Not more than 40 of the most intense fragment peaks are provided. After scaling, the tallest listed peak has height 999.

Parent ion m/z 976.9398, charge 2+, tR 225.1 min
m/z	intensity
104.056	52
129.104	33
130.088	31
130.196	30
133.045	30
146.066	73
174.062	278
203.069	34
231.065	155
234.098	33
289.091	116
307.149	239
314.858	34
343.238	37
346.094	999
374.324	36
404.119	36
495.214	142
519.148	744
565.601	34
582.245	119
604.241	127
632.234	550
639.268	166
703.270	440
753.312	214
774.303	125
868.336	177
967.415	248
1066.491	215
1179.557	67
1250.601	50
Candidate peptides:
  [+43.0058]-TDNELSALVVDNGSGMC[+57.0215]K - 0.99
Precursor error: +1.8 ppm
Backbone bonds with an ion: 10 of 17
Neutral mass: 1951.865 Da
Peak annotations:
307.149  y2
495.214  y4
582.245  y5
639.268  y6
753.312  y7
868.336  y8
967.415  y9
1066.491  y10
1179.557  y11
1250.601  y12
129.104  y1-H2O
130.088  y1-NH3
104.056  immonium M
133.045  immonium C(cam)

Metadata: The sample under study is from Homo sapiens. Recorded for this sample: strain: HUVEC (primary human umbilical vein endothelial cells); material: endothelial cells; treatment: interleukin 1-beta; extract: cytoplasmic fraction; method: Q Exactive, data-dependent acquisition, label-free. Protease for the digest: trypsin. Fragmentation type: HCD.